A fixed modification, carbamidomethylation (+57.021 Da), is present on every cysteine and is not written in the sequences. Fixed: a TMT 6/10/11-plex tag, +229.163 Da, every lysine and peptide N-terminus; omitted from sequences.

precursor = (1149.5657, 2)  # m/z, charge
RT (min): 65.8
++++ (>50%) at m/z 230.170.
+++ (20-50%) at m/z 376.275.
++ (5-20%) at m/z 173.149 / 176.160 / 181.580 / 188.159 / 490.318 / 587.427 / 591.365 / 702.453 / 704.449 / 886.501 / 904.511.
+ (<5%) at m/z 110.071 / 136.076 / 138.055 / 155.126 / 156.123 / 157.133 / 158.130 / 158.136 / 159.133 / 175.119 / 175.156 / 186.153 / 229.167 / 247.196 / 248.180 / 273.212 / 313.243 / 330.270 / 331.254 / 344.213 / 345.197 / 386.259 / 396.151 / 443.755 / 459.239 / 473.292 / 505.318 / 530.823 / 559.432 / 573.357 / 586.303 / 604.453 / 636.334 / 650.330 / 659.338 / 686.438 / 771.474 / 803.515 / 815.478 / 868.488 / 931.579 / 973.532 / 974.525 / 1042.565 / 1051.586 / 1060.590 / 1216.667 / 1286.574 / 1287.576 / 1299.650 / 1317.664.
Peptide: KDS(+79.97)DSS(+79.97)EQVLTNK
How sure: 85%
Close rivals: KDSDS(+79.97)S(+79.97)EQVLTNK [10%]; KDS(+79.97)DS(+79.97)SEQVLTNK [5%]
Modified residues: phosphorylation on S3 and phosphorylation on S6 | Elemental formula: C82[13C]12H161N20[15N]3O38P2 | Matched intensity: 60% | Order taken from the database: S3-E7
Marked peaks (first sequence): {"cleaved tag": 230.170, "y1": 376.275, "y2-NH3": 473.292, "y2": 490.318, "a1": 559.432, "y3-H2O": 573.357, "b1": 587.427, "y3": 591.365, "y4-H2O": 686.438, "b2": 702.453, "y4": 704.449, "b3-H3PO4": 771.474, "y5": 803.515, "b4-H3PO4": 886.501, "y6": 931.579, "b5-H3PO4": 973.532, "y9-H3PO4": 1216.667}

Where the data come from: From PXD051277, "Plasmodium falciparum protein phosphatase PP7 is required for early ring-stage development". Organism of origin: Plasmodium falciparum 3D7. Sample details: strain: 3D7 DiCre PP7-HA:loxP; material: schizonts (saponin-lysed parasite pellet); medium: RPMI 1640 with Albumax II in human erythrocytes; extract: SMOAC phosphopeptide enrichment, basic reversed-phase fractionation; tmt channels: vehicle (DMSO) vs rapamycin-induced PP7 disruption, 5 each; fraction: fraction 4. Enzyme: trypsin. Mass spectrometer Orbitrap Eclipse, fragmentation HCD.